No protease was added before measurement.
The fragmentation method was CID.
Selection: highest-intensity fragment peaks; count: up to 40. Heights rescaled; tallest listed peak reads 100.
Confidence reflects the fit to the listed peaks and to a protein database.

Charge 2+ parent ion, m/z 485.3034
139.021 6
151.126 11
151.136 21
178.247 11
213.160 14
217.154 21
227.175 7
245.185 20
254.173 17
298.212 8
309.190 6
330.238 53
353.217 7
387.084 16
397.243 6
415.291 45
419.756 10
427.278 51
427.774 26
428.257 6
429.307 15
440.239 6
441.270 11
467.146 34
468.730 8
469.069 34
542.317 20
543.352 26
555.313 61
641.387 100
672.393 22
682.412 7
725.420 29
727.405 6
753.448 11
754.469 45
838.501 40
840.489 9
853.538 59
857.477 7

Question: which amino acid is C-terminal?
Leucine or isoleucine (L/I).

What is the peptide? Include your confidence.
ALIEGAGILL
Est. probability: 0.99

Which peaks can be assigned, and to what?
- y2, 245.19
- y4, 415.29
- y6, 543.35
- y7, 672.39
- b3, 298.21
- b6, 555.31
- b8, 725.42
- b9, 838.50
- y2-H2O, 227.18

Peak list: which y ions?
y2, y4, y6 and y7.

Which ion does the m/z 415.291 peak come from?
Peak at m/z 415.291, assigned y4: the last 4 residues (GILL), charge 1+.

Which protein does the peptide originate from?
Mitochondrial import inner membrane translocase subunit Tim17-A (TIMM17A, Q99595), residues 124 to 133.

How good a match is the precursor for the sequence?
The m/z calculates to 485.3026, so the error is +1.7 ppm.